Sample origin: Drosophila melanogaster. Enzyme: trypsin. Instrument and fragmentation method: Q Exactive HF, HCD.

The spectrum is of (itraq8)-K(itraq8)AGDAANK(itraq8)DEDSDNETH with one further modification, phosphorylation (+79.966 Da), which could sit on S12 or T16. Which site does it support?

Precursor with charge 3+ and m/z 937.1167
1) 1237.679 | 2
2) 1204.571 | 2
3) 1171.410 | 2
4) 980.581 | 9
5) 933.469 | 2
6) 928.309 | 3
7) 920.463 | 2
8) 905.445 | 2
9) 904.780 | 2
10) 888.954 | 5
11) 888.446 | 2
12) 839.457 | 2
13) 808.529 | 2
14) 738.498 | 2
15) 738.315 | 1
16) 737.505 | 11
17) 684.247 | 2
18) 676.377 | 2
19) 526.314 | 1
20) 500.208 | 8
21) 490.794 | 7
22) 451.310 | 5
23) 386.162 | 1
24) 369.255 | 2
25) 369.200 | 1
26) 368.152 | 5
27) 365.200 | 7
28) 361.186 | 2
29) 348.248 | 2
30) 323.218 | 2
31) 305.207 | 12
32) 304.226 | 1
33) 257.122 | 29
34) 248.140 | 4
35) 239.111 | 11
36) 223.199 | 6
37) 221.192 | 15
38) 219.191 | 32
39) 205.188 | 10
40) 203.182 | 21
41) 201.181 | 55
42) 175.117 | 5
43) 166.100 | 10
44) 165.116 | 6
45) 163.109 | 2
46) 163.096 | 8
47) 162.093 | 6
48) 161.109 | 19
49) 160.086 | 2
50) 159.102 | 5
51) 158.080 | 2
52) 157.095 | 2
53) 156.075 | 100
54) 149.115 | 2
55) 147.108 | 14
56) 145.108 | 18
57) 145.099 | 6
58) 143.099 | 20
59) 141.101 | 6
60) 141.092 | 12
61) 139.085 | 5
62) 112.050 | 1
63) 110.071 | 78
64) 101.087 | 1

On the basis of y(2) at 257.122, y(3) at 386.162 and y(4) at 500.208, the site that fits is S12, not T16. The modification lies on S12, hence (itraq8)-K(itraq8)AGDAANK(itraq8)DEDS(ph)DNETH.

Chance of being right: 0.99
Assignments: 156.075 (y(1)) | 110.071 (Imm-H) | 257.122 (y(2)) | 305.207 (tag ion) | 239.111 (y(2)-H2O) | 737.505 (b(1)) | 980.581 (b(4)) | 500.208 (y(4)) | 490.794 (b(4)++) | 368.152 (y(3)-H2O) | 928.309 (y(8)-H3PO4) | 684.247 (y(6)-H3PO4) | 808.529 (b(2)) | 369.255 (b(1)++) | 386.162 (y(3)) | 526.314 (b(5)++) | 738.315 (y(10)-H3PO4++)